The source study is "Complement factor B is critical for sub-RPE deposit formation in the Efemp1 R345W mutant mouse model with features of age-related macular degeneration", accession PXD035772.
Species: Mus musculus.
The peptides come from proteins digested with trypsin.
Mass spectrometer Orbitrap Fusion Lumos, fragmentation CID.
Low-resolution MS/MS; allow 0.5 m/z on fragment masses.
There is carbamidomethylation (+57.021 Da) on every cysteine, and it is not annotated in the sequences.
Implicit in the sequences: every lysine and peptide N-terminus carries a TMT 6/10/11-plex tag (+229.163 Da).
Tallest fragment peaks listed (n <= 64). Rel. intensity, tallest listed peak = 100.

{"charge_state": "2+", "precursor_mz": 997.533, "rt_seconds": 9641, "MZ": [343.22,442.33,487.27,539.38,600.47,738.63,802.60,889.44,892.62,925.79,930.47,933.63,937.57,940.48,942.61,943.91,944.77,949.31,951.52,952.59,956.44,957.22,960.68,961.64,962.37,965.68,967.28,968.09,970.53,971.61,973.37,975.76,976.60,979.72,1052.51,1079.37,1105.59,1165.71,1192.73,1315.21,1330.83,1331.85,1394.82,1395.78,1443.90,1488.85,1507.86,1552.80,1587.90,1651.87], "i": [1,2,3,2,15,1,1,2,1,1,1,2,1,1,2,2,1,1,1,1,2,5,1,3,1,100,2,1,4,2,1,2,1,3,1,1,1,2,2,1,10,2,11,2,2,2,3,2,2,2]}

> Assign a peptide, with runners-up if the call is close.
LVGGM[+15.9949]VSYLNDLPSQR
Match confidence: 0.99

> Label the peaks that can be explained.
y4 (487.27), y5 (600.47), b9 (1165.71), y10 (1192.73), b11 (1394.82), b11 iso1 (1395.78), b12 (1507.86)